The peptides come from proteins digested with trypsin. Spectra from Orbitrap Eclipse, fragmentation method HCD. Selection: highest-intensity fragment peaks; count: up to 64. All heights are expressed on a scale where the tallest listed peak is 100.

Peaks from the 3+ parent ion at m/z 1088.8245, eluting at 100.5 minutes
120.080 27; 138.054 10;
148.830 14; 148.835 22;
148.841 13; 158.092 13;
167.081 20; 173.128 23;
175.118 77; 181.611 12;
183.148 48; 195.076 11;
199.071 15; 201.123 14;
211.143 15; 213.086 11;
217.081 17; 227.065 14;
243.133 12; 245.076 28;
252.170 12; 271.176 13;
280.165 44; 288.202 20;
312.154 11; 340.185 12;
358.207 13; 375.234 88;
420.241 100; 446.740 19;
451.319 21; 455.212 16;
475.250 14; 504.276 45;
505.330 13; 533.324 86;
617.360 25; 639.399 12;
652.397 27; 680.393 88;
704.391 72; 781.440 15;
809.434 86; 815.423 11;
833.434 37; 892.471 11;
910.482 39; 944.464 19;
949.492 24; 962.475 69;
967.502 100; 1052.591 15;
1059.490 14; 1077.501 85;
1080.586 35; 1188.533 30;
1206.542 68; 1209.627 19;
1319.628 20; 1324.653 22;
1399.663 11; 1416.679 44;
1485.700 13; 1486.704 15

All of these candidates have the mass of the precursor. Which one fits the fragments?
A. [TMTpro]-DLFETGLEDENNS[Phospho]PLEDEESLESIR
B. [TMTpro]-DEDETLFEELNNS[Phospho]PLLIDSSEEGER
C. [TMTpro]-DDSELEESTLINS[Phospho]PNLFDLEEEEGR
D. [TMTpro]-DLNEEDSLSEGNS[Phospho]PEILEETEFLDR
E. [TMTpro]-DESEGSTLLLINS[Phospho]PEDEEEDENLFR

Best fit: A

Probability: 99%
Assignments: 120.080 [immonium F], 158.092 [y(1)-NH3], 173.128 [internal-SL-CO], 175.118 [y(1)], 183.148 [internal-PL-CO], 199.071 [internal-ES-H2O], 201.123 [internal-SL], 211.143 [internal-PL], 217.081 [internal-ES], 227.065 [internal-ED-H2O], 243.133 [internal-LE], 245.076 [internal-ED], 271.176 [y(2)-NH3], 288.202 [y(2)], 340.185 [internal-PLE], 358.207 [y(3)-NH3], 375.234 [y(3)], 420.241 [b(1)], 455.212 [internal-PLED], 504.276 [y(4)], 505.330 [a(2)], 533.324 [b(2)], 617.360 [y(5)], 652.397 [a(3)], 680.393 [b(3)], 704.391 [y(6)], 781.440 [a(4)], 809.434 [b(4)], 815.423 [y(7)-H2O], 833.434 [y(7)], 892.471 [b(5)-H2O], 910.482 [b(5)], 944.464 [y(8)-H2O], 949.492 [b(6)-H2O], 962.475 [y(8)], 967.502 [b(6)], 1052.591 [a(7)], 1059.490 [y(9)-H2O], 1077.501 [y(9)], 1080.586 [b(7)], 1188.533 [y(10)-H2O], 1206.542 [y(10)], 1209.627 [b(8)], 1319.628 [y(11)], 1324.653 [b(9)], 1399.663 [y(12)-NH3], 1416.679 [y(12)], 1485.700 [y(13)-H3PO4], 1486.704 [y(13)-H3PO4+i]